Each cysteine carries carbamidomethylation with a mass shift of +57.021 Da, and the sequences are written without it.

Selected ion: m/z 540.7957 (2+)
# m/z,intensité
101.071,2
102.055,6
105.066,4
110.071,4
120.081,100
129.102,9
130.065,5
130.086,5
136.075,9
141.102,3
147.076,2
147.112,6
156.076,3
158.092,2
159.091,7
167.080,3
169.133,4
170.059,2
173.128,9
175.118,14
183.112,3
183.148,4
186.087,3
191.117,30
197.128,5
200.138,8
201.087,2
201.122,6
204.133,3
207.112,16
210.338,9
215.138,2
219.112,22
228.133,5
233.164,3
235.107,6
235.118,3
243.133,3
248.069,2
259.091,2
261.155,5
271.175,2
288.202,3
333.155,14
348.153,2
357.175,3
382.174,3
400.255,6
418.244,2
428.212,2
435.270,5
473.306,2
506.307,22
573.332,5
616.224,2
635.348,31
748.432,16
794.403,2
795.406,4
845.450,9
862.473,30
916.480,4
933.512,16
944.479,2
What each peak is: 175.12 y1 +R, 288.20 y2 +L, 435.27 y3 +F, 506.31 y4 +A, 635.35 y5 +E, 748.43 y6 +L, 862.47 y7 +N, 933.51 y8 +A, 219.11 b2 +FA, 333.16 b3 +N, 158.09 y1-NH3, 271.18 y2-NH3, 418.24 y3-NH3, 845.45 y7-NH3, 916.48 y8-NH3, 191.12 a2, 186.09 internal AN, 200.14 internal NL-CO, 201.09 internal EA, 215.14 internal LE-CO, 228.13 internal NL, 243.13 internal LE, 348.15 internal EAF, 357.18 internal NLE, 428.21 internal ANLE, 102.06 imm(E), 120.08 imm(F)
Ranked matches:
  FANLEAFLR: 0.99
Molecular formula: C51H77N13O13 | Calculated mass: 1079.5764 Da | Bonds covered: 8 of 8 | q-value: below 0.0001 | Precursor neutral mass: 1079.577 Da

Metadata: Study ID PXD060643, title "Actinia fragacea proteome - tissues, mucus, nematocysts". The sample was sourced from Actinia fragacea. Protein digestion was performed with trypsin. Spectrometer: Q Exactive HF.